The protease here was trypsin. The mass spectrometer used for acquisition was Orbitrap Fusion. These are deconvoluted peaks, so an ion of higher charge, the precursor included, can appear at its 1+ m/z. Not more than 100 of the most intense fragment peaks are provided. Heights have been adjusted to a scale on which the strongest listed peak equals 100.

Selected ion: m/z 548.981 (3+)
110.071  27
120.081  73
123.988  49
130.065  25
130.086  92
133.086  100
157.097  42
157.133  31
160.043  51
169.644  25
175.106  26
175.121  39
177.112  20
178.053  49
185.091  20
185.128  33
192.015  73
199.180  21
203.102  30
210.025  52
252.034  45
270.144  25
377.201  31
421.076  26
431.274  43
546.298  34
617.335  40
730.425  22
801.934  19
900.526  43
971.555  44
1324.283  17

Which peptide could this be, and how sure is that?
TTSSIALAGLLADAGKR, probability 99%

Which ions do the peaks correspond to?
175.11 = a2; 175.12 = y1; 185.09 = b2-H2O; 203.10 = b2; 431.27 = y4; 546.30 = y5; 617.34 = y6; 730.43 = y7; 900.53 = y9; 971.56 = y10

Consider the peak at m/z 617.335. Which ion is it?
m/z 617.335 is due to y6, that is, the last 6 residues (ADAGKR), charge 1+.